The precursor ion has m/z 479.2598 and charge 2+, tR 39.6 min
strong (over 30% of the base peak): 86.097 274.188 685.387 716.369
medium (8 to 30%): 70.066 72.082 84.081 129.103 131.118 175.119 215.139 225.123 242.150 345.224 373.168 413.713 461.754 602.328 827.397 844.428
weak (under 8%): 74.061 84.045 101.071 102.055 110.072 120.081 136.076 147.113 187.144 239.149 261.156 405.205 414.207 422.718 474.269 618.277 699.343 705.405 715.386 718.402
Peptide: IQNGAQ[+0.9840]GIR
Confidence: very strong, 98%
Intensity explained: 49%; Backbone bonds with an ion: 6 of 8; Protein match: Heterogeneous nuclear ribonucleoprotein H (HNRNPH1, P31943); Position in protein: 36-44; Precursor neutral mass: 956.505 Da; Residues the ladder does not order: G4-A5, G7-I8
Fragment assignments: {"84.05": "imm. Q-17", "86.10": "imm. L/I", "101.07": "imm. Q", "175.12": "y_1", "225.12": "b_2-17", "242.15": "b_2", "345.22": "y_3", "414.21": "y_8-17(2+)", "422.72": "y_8(2+)", "474.27": "y_4", "602.33": "y_6", "699.34": "y_7-17", "716.37": "y_7", "827.40": "y_8-17", "844.43": "y_8"}

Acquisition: The sample originates from Homo sapiens. Sample conditions: material: glioblastoma cell line cells. These are HCD spectra.